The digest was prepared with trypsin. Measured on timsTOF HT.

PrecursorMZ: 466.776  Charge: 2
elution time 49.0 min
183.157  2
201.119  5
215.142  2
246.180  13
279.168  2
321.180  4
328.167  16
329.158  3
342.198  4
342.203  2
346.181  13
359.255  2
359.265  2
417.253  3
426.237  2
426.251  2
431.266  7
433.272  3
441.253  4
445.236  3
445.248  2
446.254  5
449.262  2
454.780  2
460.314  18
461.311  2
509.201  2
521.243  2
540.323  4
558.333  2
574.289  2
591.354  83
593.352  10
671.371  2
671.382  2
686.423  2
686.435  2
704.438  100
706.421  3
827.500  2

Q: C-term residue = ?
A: K, that is, lysine.

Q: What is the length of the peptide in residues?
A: Residue count: 8.

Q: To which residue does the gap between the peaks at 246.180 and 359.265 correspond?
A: The gap is 113.085, which matches leucine or isoleucine (L/I), residue mass 113.084.

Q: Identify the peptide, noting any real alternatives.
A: DLIMTIVK (99%)

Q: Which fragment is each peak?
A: 246.180 is y(2); 359.265 is y(3); 460.314 is y(4); 591.354 is y(5); 704.438 is y(6); 342.203 is b(3); 574.289 is b(5); 686.423 is y(6)-H2O; 328.167 is IMT-H2O internal; 346.181 is IMT internal; 445.248 is MTIV internal

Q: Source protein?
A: GTP-binding protein (NEF87_005027, A0ABY6I2G3), residues 165 to 172.

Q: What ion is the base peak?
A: For m/z 704.438, the assignment is y(6): the last 6 residues (IMTIVK), charge 1+.

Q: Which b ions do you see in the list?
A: b3 and b5.